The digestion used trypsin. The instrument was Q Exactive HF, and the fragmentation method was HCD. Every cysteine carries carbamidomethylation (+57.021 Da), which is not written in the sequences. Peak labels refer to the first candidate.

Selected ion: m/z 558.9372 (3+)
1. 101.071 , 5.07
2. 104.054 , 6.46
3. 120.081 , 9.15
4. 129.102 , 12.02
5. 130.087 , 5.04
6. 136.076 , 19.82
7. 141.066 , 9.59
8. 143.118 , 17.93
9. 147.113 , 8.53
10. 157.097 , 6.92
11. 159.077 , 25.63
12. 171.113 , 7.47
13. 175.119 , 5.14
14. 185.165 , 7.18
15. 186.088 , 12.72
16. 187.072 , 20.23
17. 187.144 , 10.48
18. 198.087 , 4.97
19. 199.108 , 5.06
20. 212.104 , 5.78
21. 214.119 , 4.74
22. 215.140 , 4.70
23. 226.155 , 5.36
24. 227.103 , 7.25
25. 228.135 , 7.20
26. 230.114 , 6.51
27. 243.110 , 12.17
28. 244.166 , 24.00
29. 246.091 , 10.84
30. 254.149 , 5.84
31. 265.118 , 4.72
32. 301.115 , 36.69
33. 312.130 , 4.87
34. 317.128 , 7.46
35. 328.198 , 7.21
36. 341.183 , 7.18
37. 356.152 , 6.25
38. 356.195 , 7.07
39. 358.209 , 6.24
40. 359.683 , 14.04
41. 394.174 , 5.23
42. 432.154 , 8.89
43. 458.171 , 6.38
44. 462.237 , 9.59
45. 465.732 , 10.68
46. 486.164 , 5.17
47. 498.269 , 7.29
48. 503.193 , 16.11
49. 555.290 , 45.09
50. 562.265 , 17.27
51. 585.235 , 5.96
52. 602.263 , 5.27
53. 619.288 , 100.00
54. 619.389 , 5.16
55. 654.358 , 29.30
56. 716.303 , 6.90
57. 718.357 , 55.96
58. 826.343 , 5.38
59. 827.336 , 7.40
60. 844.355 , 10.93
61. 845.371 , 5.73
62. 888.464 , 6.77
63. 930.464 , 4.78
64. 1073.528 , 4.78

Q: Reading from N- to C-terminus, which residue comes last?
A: Lysine, symbol K.

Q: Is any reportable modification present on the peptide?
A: Yes, it carries oxidation on M15.

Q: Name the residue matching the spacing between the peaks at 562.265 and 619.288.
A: Here the gap is 57.023, a match for glycine (G) with its residue mass of 57.021.

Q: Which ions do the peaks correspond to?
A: 147.11 [y1]; 244.17 [y2]; 358.21 [y3]; 562.27 [y5]; 619.29 [y6]; 718.36 [y7]; 359.68 [y7(2+)]; 888.46 [y9]; 187.07 [b2]; 301.12 [b3]; 432.15 [b4]; 503.19 [b5]; 602.26 [b6]; 716.30 [b8]; 844.36 [b10]; 129.10 [y1-H2O]; 130.09 [y1-NH3]; 226.16 [y2-H2O]; 341.18 [y3-NH3]; 498.27 [y5-CH4SO]; 555.29 [y6-CH4SO]; 654.36 [y7-CH4SO]; 486.16 [b5-NH3]; 585.24 [b6-NH3]; 826.34 [b10-H2O]; 827.34 [b10-NH3]; 159.08 [a2]; 143.12 [int. AV-CO]; 157.10 [int. VG]; 171.11 [int. AV]; 186.09 [int. AN]; 212.10 [int. NP]; 214.12 [int. VGG]; 228.14 [int. AVG]; 243.11 [int. GGAG]; 246.09 [int. NM]; 317.13 [int. ANM]; 104.05 [imm M]

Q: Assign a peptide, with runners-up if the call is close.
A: DANMAVGGAGIVGGM(+15.99)NPK
Match probability: 99%
Other candidates: none found